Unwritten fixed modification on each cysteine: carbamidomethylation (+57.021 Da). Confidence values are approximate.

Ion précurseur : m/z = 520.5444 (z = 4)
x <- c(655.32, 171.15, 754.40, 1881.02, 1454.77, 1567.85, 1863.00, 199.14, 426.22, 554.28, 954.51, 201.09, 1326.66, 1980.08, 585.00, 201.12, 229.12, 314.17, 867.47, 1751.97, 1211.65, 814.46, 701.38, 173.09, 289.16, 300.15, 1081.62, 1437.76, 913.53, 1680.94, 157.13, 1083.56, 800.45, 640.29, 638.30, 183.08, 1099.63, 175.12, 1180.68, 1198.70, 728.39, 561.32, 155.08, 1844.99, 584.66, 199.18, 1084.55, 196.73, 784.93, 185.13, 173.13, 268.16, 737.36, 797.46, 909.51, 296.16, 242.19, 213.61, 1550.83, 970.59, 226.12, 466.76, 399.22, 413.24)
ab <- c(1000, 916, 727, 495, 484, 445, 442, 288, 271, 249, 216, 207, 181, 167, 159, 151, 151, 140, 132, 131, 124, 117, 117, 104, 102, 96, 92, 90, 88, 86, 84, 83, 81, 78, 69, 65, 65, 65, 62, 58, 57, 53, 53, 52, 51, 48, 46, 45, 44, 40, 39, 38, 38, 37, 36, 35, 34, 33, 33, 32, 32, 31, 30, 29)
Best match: VVEAIIKDKESIVTQHNR
Confidence in the match: 0.99
PTMs: none
Molecular formula: C90H155N27O29
Bond coverage: 17 of 17
Protein match: Sorting nexin MVP1 (SMACR_02076, A0A8S8ZVA5)
Protein positions: 709-726
Species: Sordaria macrospora
Observed mass: 2078.148 Da
Order not fixed by the main ion series: none
Labelled peaks:
  157.13 AI-CO internal
  171.15 a2+
  173.09 EA-CO internal
  173.13 SI-CO internal
  175.12 y1+
  183.08 EA-H2O internal
  185.13 AI internal
  199.14 b2+
  201.09 EA internal
  201.12 SI internal
  213.61 y3++
  229.12 VE internal
  242.19 IK internal
  289.16 y2+
  296.16 EAI-H2O internal
  300.15 VEA internal
  314.17 EAI internal
  399.22 b4+
  413.24 VEAI internal
  426.22 y3+
  554.28 y4+
  584.66 y15+++
  638.30 y5-NH3+
  655.32 y5+
  737.36 y6-NH3+
  754.40 y6+
  867.47 y7+
  954.51 y8+
  1083.56 y9+
  1211.65 y10+
  1326.66 y11+
  1454.77 y12+
  1550.83 y13-NH3+
  1567.85 y13+
  1680.94 y14+
  1751.97 y15+
  1863.00 y16-H2O+
  1881.02 y16+
  1980.08 y17+

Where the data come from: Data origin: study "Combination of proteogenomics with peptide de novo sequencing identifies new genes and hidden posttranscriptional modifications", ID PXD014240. Organism: Sordaria macrospora. Recorded for this sample: strain: R19027 (wild type); genotype: wild type; genome: PRJNA391581; material: mycelium; time: 7 days; medium: BMM liquid medium; method: trypsin digestion, pH 8. For digestion, trypsin was used.